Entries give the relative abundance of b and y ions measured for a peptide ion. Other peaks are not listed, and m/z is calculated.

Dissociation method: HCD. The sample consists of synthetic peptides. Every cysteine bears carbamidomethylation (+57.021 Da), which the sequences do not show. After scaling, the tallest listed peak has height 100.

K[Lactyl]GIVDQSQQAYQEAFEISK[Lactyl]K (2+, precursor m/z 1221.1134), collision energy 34
1. 147.113;38 y1
2. 258.145;46 b2
3. 347.229;38 y2
4. 371.229;100 b3
5. 434.261;59 y3
6. 547.345;29 y4
7. 1385.695;34 y11

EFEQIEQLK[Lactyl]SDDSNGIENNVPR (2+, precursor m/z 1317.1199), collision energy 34
1. 175.119;41 y1
2. 272.172;100 y2
3. 277.118;18 b2
4. 371.240;20 y3
5. 406.161;15 b3
6. 485.283;12 y4
7. 534.219;16 b4
8. 599.326;36 y5
9. 647.304;20 b5
10. 710.336;7 b11^2+
11. 728.369;31 y6
12. 776.346;11 b6
13. 898.474;17 y8
14. 904.405;9 b7
15. 1012.517;8 y9
16. 1099.549;42 y10
17. 1214.576;18 y11
18. 1329.603;16 y12
19. 1416.635;56 y13
20. 1419.664;7 b11
21. 1616.751;29 y14
22. 1729.835;13 y15

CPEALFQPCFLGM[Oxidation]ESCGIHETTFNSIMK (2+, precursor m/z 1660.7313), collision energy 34
1. 147.113;50 y1
2. 278.153;60 y2
3. 387.133;70 b3
4. 478.269;62 y4
5. 592.312;45 y5
6. 840.428;96 y7
7. 941.476;55 y8
8. 1207.578;100 y10

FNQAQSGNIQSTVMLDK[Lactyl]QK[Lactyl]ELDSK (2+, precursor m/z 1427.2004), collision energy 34
1. 147.113;19 y1
2. 234.145;100 y2
3. 262.119;90 b2
4. 349.172;58 y3
5. 390.177;87 b3
6. 461.214;67 b4
7. 462.256;43 y4
8. 591.298;75 y5
9. 791.415;100 y6
10. 919.473;35 y7
11. 1119.589;86 y8
12. 1234.616;52 y9
13. 1347.700;33 y10
14. 1478.741;26 y11

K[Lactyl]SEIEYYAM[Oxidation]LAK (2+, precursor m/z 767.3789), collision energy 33
1. 147.113;11 y1
2. 218.150;14 y2
3. 288.155;61 b2
4. 331.234;14 y3
5. 417.198;100 b3
6. 478.269;16 y4
7. 493.229;4 b7^2+
8. 528.748;2 b8^2+
9. 530.282;9 b4
10. 549.307;22 y5
11. 659.325;4 b5
12. 712.370;26 y6
13. 822.388;3 b6
14. 875.433;35 y7
15. 985.451;1 b7
16. 1004.476;50 y8
17. 1056.488;2 b8
18. 1117.560;25 y9
19. 1203.524;1 b9
20. 1246.602;24 y10
21. 1316.608;2 b10
22. 1333.634;20 y11

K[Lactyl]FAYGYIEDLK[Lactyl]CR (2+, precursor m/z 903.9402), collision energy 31
1. 175.119;30 y1
2. 348.192;43 b2
3. 419.229;100 b3
4. 458.234;4 b7^2+
5. 582.292;4 b4
6. 802.377;1 b6
7. 1225.588;45 y9

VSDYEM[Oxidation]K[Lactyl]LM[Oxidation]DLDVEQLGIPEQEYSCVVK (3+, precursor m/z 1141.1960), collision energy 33
1. 147.113;61 y1
2. 173.128;32 y3^2+
3. 187.108;50 b2
4. 246.181;42 y2
5. 302.135;54 b3
6. 345.250;20 y3
7. 594.241;30 b5
8. 658.773;53 b10^2+
9. 741.276;45 b6
10. 772.828;25 b12^2+
11. 941.392;77 b7
12. 1054.476;100 b8
13. 1201.512;63 b9
14. 1316.538;67 b10
15. 1408.678;34 y12
16. 1429.623;20 b11
17. 1544.650;56 b12

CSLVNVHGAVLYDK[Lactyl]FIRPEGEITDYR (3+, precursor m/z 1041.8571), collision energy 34
1. 175.119;15 y1
2. 338.182;100 y2
3. 848.439;16 y13^2+
4. 853.405;7 y7
5. 867.414;7 b8
6. 987.484;6 y15^2+
7. 1044.026;5 y16^2+
8. 1071.562;3 b18^2+
9. 1079.500;8 y9
10. 1093.560;5 y17^2+
11. 1129.079;4 y18^2+
12. 1157.589;25 y19^2+
13. 1226.119;26 y20^2+
14. 1275.653;5 y21^2+
15. 1332.674;12 y22^2+
16. 1695.870;4 y13

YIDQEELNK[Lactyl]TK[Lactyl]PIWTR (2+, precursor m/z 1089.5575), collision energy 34
1. 175.119;23 y1
2. 276.167;14 y2
3. 277.155;12 b2
4. 392.182;8 b3
5. 462.246;28 y3
6. 520.240;5 b4
7. 575.330;3 y4
8. 649.283;8 b5
9. 672.383;100 y5
10. 778.325;8 b6
11. 872.499;34 y6
12. 891.409;4 b7
13. 973.547;50 y7
14. 1173.663;34 y8
15. 1205.568;4 b9
16. 1287.706;57 y9
17. 1306.616;4 b10
18. 1400.790;28 y10
19. 1529.832;26 y11
20. 1658.875;15 y12
21. 1901.960;5 y14
22. 1902.948;5 b14

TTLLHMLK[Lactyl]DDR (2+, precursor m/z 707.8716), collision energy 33
1. 175.119;100 y1
2. 203.103;12 b2
3. 290.146;18 y2
4. 316.187;7 b3
5. 493.740;23 y7^2+
6. 605.289;11 y4
7. 718.373;11 y5
8. 849.413;34 y6
9. 986.472;47 y7
10. 1099.556;11 y8

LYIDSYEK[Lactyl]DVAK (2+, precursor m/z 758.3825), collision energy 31
1. 147.113;11 y1
2. 218.150;13 y2
3. 277.155;100 b2
4. 317.218;11 y3
5. 381.206;1 y6^2+
6. 390.239;8 b3
7. 432.245;17 y4
8. 462.737;2 y7^2+
9. 505.266;2 b4
10. 506.253;3 y8^2+
11. 542.763;1 b8^2+
12. 592.298;2 b5
13. 620.309;2 y10^2+
14. 632.361;22 y5
15. 701.840;1 y11^2+
16. 755.361;1 b6
17. 761.404;18 y6
18. 924.467;19 y7
19. 1011.499;46 y8
20. 1084.520;1 b8
21. 1126.526;70 y9
22. 1199.547;1 b9
23. 1239.610;52 y10
24. 1369.652;1 b11
25. 1402.674;5 y11

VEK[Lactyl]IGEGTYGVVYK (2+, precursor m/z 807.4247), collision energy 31
1. 147.113;14 y1
2. 229.118;17 b2
3. 310.176;7 y2
4. 393.206;1 b7^2+
5. 409.245;12 y3
6. 429.234;69 b3
7. 443.729;1 b8^2+
8. 508.313;2 y4
9. 525.261;8 b9^2+
10. 542.318;3 b4
11. 728.398;7 y6
12. 785.404;100 b7
13. 886.452;18 b8
14. 886.467;18 y8
15. 1015.509;10 y9
16. 1049.515;1 b9
17. 1072.531;66 y10
18. 1185.615;17 y11

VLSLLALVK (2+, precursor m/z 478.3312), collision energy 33
1. 147.113;17 y1
2. 213.160;37 b2
3. 246.181;16 y2
4. 300.192;6 b3
5. 359.265;21 y3
6. 430.302;24 y4
7. 543.386;20 y5
8. 597.397;5 b6
9. 656.471;12 y6
10. 743.503;100 y7
11. 856.587;19 y8